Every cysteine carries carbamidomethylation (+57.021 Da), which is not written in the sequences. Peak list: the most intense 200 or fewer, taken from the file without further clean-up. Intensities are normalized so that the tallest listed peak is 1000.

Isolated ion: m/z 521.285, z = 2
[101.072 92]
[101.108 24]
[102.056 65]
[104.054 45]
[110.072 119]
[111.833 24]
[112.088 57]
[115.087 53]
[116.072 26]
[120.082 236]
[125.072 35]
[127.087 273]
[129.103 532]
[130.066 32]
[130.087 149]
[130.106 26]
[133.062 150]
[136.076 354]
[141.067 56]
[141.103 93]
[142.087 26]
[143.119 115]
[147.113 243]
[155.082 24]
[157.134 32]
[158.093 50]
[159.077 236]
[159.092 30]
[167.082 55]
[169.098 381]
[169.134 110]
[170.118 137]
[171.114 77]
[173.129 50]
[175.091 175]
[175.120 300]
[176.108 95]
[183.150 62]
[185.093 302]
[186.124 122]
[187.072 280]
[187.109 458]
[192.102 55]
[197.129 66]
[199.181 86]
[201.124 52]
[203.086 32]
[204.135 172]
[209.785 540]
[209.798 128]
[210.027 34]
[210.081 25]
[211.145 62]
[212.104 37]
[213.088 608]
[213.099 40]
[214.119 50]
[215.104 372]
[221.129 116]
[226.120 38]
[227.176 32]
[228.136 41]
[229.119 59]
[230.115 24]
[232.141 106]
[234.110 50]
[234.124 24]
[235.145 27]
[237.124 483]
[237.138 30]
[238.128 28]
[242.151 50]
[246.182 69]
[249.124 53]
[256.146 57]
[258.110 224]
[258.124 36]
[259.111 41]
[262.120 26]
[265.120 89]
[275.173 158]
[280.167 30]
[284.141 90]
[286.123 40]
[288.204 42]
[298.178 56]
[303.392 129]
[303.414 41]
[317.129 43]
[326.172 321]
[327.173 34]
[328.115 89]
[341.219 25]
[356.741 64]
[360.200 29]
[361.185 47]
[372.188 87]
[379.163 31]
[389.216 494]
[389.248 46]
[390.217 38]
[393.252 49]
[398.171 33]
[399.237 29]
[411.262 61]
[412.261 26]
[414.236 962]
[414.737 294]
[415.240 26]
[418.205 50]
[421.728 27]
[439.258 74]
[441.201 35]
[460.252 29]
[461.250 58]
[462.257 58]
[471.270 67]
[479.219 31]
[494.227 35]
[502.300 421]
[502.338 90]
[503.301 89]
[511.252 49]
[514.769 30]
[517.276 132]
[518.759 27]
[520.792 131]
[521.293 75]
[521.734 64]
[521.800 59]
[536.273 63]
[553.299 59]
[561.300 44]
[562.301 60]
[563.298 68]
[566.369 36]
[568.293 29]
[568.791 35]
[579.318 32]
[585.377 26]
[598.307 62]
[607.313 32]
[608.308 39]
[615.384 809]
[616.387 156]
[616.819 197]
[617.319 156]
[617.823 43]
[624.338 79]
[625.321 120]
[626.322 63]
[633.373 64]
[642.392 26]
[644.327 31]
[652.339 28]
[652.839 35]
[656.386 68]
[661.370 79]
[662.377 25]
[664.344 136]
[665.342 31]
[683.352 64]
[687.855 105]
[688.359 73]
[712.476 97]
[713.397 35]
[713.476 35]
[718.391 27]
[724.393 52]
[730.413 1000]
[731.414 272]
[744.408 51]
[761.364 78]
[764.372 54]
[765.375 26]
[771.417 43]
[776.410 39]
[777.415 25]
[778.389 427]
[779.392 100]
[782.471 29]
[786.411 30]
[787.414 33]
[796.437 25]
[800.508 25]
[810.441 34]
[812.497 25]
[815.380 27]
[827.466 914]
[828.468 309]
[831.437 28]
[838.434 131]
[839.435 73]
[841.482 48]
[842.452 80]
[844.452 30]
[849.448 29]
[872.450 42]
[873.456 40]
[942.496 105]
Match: VDPDLINAGK
Confidence: 99%
Calculated monoisotopic mass: 1040.5502 Da
Share of listed intensity explained: 41%
Cleavages seen: 9 of 9
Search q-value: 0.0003
Observed mass: 1040.555 Da
Order not shown by the fragments: none
Assigned peaks: [(101.108, "K immonium"), (129.103, "y1-H2O"), (130.087, "y1-NH3"), (130.106, "y1-H2O M+1"), (147.113, "y1"), (186.124, "y2-H2O"), (187.109, "a2"), (204.135, "y2"), (215.104, "b2"), (275.173, "y3"), (326.172, "int PDL"), (327.173, "int PDL M+1"), (328.115, "int DPD"), (341.219, "int LIN"), (372.188, "y4-NH3"), (389.216, "y4"), (390.217, "y4 M+1"), (414.236, "y8++"), (414.737, "y8++ M+1"), (415.240, "y8++ M+2"), (439.258, "int PDLI"), (441.201, "int DPDL"), (502.300, "y5"), (503.301, "y5 M+1"), (553.299, "int PDLIN"), (615.384, "y6"), (616.387, "y6 M+1"), (624.338, "int PDLINA"), (730.413, "y7"), (731.414, "y7 M+1"), (810.441, "y8-NH3"), (827.466, "y8"), (828.468, "y8 M+1"), (838.434, "b8"), (839.435, "b8 M+1"), (942.496, "y9")]

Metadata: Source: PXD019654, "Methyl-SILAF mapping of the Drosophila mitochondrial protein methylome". Species sampled: Drosophila melanogaster. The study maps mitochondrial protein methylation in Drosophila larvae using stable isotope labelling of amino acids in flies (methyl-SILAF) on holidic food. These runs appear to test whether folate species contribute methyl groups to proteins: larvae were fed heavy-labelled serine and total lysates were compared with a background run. Larvae grown on holidic food with light or isotope-labelled serine; total larval proteins reduced, alkylated, trypsin-digested, desalted on C18; LC-MS/MS on Q Exactive HF. Digestion was done with trypsin. The peptide ions were fragmented by HCD.